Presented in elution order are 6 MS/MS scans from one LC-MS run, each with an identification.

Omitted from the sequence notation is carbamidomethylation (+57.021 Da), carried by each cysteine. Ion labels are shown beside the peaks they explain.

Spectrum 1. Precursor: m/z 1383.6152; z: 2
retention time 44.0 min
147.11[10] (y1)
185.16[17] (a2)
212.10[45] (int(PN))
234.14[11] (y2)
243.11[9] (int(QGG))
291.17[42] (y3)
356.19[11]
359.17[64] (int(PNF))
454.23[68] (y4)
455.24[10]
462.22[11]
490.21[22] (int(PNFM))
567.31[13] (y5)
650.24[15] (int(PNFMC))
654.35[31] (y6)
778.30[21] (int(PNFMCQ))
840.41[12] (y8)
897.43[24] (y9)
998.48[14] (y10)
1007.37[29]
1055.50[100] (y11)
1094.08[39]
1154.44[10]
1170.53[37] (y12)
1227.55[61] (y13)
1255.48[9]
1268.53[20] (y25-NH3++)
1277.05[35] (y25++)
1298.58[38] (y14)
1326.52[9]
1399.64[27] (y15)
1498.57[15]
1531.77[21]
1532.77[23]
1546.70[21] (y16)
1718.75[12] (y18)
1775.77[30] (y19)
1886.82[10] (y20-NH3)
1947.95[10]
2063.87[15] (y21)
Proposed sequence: VIPNFMCQGGDFTAGN[Deamidated]GTGGESIYGSK isolated at M+1
Estimated confidence: 85%
Modifications: deamidation on N16
Calculated monoisotopic mass: 2764.2109 Da
Intensity explained: 81%
Bond coverage: 19 of 26
Source protein: Peptidyl-prolyl cis-trans isomerase CYP18-3 (CYP18-3, P34790)
Residues: 63-89

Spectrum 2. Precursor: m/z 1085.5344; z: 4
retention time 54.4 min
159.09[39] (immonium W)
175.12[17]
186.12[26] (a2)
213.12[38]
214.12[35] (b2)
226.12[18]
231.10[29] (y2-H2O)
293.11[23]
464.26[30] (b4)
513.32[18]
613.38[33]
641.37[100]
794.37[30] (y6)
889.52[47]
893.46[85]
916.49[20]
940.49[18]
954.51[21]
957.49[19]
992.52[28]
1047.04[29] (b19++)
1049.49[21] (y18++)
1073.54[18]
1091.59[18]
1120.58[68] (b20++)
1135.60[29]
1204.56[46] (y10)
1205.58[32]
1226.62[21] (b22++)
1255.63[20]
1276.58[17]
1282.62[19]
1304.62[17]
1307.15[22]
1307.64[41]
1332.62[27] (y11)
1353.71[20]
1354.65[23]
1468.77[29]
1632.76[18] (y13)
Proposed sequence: NVIHGSDSVESARKEIALWFPDGPVNWQSSVHPWVYET isolated at M+2
Estimated confidence: 90%
Modifications: none
Calculated monoisotopic mass: 4336.0978 Da
Intensity explained: 35%
Bond coverage: 9 of 37
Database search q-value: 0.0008
Source protein: Nucleoside diphosphate kinase 1 (NDK1, P39207)
Residues: 112-149

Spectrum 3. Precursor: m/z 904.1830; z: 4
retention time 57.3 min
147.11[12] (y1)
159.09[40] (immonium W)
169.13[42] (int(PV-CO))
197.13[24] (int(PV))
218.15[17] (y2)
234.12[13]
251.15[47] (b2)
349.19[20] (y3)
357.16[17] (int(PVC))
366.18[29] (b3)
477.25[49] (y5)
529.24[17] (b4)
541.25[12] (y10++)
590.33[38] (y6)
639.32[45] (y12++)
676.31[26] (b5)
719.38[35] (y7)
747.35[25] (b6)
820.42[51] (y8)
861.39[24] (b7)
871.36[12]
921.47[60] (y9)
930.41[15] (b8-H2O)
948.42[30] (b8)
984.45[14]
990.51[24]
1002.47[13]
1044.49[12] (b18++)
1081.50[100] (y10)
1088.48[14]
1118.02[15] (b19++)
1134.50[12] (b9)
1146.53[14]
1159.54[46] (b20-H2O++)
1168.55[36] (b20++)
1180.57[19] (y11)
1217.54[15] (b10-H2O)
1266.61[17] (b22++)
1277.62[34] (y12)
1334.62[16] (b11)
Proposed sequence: LHDYFANSWTVLFSHPGDFTPVCTTELGAMAK isolated at M+1
Estimated confidence: 99%
Modifications: only the fixed ones
Calculated monoisotopic mass: 3611.6854 Da
Intensity explained: 91%
Bond coverage: 22 of 31
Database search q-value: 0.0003

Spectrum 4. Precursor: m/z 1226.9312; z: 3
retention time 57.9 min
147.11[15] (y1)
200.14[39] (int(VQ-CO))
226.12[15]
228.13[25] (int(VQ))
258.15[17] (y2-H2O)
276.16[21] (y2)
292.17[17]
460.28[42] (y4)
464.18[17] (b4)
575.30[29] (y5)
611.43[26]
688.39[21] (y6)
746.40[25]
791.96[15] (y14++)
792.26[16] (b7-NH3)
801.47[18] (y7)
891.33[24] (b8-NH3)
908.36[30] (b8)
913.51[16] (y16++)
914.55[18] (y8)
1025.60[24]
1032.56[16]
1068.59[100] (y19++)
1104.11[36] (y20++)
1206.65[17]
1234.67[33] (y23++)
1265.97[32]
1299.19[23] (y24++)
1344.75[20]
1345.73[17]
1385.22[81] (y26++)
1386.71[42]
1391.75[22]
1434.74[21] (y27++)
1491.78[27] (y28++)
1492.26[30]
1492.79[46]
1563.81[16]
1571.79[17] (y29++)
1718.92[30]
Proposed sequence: YGQDACNVGDEGGFAPNVQDNREGLVLLIDAIEK isolated at M+2
Estimated confidence: 99%
Modifications: only the fixed ones
Calculated monoisotopic mass: 3675.7475 Da
Intensity explained: 64%
Bond coverage: 18 of 33
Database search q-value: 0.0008

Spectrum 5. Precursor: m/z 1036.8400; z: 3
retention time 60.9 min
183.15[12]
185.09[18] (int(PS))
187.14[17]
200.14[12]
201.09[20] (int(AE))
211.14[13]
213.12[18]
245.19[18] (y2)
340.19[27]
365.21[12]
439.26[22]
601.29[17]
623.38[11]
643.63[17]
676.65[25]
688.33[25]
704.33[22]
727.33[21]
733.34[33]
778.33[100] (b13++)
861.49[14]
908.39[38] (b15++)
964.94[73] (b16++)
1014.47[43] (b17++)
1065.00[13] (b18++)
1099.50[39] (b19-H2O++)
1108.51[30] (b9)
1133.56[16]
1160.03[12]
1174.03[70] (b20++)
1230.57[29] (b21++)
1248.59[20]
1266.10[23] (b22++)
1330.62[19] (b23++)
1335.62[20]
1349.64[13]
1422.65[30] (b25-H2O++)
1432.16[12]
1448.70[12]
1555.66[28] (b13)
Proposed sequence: GYFEDRRPSSNMDPYLVTSMIAETTIL isolated at M+2
Estimated confidence: 90%
Modifications: none
Calculated monoisotopic mass: 3105.4787 Da
Intensity explained: 58%
Bond coverage: 11 of 26
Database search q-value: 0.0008

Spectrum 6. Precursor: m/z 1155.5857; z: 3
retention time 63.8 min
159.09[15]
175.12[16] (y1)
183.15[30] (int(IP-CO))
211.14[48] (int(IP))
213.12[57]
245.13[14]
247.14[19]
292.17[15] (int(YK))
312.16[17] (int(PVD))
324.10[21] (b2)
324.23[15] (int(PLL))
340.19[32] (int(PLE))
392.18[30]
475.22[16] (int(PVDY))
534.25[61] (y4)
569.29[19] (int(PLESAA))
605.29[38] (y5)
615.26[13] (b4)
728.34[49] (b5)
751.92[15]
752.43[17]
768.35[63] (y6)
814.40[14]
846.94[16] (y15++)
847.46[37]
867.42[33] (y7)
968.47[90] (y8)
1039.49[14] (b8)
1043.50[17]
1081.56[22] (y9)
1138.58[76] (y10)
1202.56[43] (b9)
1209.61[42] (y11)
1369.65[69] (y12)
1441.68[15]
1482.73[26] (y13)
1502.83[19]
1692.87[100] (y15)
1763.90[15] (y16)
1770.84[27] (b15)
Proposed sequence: YCYKIPVDYPLESAAPLLCAGITVYAPMMR isolated at M+2
Estimated confidence: 99%
Modifications: only the fixed ones
Calculated monoisotopic mass: 3461.6896 Da
Intensity explained: 79%
Bond coverage: 18 of 29
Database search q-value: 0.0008

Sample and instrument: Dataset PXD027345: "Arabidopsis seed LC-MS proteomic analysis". This one is from Arabidopsis thaliana. Sample conditions: strain: Columbia-0; material: germinating seeds; genotype: wild type; extract: total protein, chloroform/methanol precipitation, tryptic digest. The protein sample was treated with trypsin for digestion. Spectra were recorded on Q Exactive HF using HCD fragmentation.